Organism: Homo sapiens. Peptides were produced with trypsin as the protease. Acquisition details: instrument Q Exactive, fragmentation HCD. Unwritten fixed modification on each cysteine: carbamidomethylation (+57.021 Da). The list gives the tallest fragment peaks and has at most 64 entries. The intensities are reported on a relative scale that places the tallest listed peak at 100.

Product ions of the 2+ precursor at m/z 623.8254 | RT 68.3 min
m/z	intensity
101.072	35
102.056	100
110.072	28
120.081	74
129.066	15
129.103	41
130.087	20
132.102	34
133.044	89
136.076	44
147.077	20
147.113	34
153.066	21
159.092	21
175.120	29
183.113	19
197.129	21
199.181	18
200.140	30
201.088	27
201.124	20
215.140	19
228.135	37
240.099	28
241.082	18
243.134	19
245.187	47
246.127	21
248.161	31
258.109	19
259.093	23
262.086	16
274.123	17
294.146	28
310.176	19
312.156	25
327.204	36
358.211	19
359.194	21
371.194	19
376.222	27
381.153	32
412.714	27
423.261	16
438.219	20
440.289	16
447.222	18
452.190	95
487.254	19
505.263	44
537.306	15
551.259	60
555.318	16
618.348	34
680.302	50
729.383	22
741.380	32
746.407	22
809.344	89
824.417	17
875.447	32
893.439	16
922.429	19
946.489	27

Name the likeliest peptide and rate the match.
QVVIDGETCLL (prob. 99%)

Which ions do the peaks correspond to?
132.102 y1; 245.187 y2; 228.135 b2; 327.204 b3; 440.289 b4; 555.318 b5; 741.380 b7; 310.176 b3-NH3; 423.261 b4-NH3; 537.306 b5-H2O; 824.417 b8-H2O; 101.072 a1; 200.140 a2; 102.056 Imm-E; 133.044 Imm-C(cam)

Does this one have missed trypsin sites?
None were missed.

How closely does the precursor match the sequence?
The m/z calculates to 623.8210, so the error is +7.0 ppm.